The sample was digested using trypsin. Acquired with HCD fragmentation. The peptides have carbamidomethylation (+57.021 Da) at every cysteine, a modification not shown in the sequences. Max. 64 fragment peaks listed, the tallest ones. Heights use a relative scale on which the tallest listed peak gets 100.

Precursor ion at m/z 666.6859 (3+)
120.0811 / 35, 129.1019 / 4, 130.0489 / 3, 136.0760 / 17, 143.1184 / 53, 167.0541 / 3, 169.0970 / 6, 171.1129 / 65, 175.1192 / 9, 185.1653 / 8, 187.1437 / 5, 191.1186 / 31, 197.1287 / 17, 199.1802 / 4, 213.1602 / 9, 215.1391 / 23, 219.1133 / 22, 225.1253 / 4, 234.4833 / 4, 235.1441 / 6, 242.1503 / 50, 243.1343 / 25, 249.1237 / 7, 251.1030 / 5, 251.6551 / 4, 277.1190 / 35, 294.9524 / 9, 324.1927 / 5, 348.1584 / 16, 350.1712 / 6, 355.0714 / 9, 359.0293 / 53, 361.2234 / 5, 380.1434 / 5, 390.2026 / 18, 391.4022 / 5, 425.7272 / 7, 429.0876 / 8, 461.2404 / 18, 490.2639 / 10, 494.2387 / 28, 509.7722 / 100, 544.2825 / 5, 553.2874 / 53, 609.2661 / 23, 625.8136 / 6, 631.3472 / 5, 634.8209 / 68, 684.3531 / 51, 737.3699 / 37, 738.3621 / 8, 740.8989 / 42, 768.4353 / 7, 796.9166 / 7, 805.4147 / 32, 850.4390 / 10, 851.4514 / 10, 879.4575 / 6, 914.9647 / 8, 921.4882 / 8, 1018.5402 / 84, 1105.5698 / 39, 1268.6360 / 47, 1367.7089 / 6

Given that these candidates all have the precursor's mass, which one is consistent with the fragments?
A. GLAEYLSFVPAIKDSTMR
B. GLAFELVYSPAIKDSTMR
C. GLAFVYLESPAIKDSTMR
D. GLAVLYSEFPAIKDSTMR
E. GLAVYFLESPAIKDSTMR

GLAFELVYSPAIKDSTMR, listed as B. The counts of b and y ions that match are 12 for A, 21 for B, 15 for C, 12 for D and 14 for E.

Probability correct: 99%
What each peak is: F immonium 120.0811, Y immonium 136.0760, a2 143.1184, PA internal 169.0970, b2 171.1129, y1 175.1192, LV-CO internal 185.1653, AF-CO internal 191.1186, LV internal 213.1602, EL-CO internal 215.1391, AF internal 219.1133, EL-H2O internal 225.1253, b3 242.1503, EL internal 243.1343, FE-CO internal 249.1237, YS internal 251.1030, FE internal 277.1190, AFE internal 348.1584, VYS internal 350.1712, FEL internal 390.2026, y7^2+ 425.7272, y8^2+ 461.2404, y4 494.2387, y9^2+ 509.7722, y10-H2O^2+ 544.2825, y10^2+ 553.2874, y5 609.2661, y11-H2O^2+ 625.8136, b6 631.3472, y11^2+ 634.8209, y12^2+ 684.3531, y6 737.3699, y13^2+ 740.8989, y14^2+ 805.4147, y7 850.4390, y8 921.4882, y9 1018.5402, y10 1105.5698, y11 1268.6360, y12 1367.7089